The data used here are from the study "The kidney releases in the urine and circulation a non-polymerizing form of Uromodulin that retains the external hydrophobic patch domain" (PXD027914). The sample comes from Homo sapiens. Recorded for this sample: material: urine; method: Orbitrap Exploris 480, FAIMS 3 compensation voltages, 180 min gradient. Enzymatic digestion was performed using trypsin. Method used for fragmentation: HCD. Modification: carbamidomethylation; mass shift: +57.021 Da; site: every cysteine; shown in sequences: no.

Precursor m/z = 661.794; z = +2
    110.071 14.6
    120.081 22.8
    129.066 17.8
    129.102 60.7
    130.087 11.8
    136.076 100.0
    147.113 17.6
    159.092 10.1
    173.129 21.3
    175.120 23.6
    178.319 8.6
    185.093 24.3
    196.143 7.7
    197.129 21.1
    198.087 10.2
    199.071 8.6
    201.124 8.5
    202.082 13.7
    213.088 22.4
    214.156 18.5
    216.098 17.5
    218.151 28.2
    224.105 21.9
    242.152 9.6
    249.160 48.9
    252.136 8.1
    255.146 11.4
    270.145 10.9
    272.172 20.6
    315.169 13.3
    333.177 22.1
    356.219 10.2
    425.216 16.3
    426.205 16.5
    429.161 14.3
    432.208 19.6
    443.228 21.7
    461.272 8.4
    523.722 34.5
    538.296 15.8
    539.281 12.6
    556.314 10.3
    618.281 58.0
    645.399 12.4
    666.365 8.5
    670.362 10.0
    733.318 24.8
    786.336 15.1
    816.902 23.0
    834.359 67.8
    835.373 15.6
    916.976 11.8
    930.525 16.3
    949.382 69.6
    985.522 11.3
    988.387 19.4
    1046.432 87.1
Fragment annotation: 175.120 y1+; 272.172 y2+; 432.208 y3+; 618.281 y4+; 733.318 y5+; 834.359 y6+; 949.382 y7+; 1046.432 y8+; 523.722 y8++; 255.146 y2-NH3+; 249.160 a2+; 185.093 PD-CO internal; 213.088 PD internal; 429.161 PDTD internal; 136.076 Imm-Y; 159.092 Imm-W
Candidate: LYPDTDWCPR (99%)
Elemental formula: C59H83N15O18S
Calculated monoisotopic mass: 1321.5761 Da
Matched intensity: 49%
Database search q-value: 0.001
Source protein: Beta-1,3-N-acetylglucosaminyltransferase radical fringe (RFNG, Q9Y644)
Residues: 313-322
Taxon: Homo sapiens
Neutral mass: 1321.573 Da